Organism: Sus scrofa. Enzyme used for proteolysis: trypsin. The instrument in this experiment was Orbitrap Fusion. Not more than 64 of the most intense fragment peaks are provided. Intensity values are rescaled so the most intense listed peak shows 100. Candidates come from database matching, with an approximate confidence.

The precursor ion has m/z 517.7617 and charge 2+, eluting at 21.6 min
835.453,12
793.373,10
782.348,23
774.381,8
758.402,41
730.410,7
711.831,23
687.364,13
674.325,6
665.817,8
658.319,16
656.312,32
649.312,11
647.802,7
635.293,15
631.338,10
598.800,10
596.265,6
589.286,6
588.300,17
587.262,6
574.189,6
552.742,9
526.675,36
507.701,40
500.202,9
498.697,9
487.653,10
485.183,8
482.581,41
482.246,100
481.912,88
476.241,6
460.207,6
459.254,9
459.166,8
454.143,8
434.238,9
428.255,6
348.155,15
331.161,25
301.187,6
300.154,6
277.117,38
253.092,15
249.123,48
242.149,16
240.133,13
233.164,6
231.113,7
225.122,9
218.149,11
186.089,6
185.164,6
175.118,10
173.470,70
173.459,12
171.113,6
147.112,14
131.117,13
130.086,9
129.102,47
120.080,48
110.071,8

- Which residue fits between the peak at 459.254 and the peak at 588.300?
  That is a gap of 129.046, so it matches glutamate (E) (residue mass 129.043).

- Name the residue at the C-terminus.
  S (serine).

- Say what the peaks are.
  331.161: y3; 459.254: y4; 588.300: y5; 687.364: y6; 758.402: y7; 277.117: b2; 348.155: b3; 249.123: a2; 300.154: int. EAV; 120.080: immonium F

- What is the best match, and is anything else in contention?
  FEAVEKPQS (99%)

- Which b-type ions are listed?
  b2 and b3.

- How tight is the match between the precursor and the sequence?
  The deviation from the calculated m/z of 517.7613 is +0.8 ppm.